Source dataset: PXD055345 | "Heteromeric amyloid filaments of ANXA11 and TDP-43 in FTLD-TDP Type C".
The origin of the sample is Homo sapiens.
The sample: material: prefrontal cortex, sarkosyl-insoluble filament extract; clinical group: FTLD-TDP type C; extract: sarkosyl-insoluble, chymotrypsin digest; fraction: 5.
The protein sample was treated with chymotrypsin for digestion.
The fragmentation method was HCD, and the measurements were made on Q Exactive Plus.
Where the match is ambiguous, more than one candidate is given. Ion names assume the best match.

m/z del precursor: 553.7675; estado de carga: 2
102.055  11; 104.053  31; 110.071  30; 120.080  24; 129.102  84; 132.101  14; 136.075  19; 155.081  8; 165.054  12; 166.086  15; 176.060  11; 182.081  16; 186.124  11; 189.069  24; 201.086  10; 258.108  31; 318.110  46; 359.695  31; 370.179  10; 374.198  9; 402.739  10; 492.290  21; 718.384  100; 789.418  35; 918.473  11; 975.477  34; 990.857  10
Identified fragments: 102.055 -> imm E, 104.053 -> imm M, 120.080 -> imm F, 166.086 -> y1, 189.069 -> b2, 201.086 -> int EA, 258.108 -> int GEA, 318.110 -> b3, 359.695 -> y6++, 492.290 -> y4, 718.384 -> y6, 789.418 -> y7, 918.473 -> y8, 975.477 -> y9
Proposed sequence: MGEAPELRGF
Reliability: 99%
PTMs: none | Intensity explained: 64% | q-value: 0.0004 | Residues the ladder does not order: P5-E6, L7-G9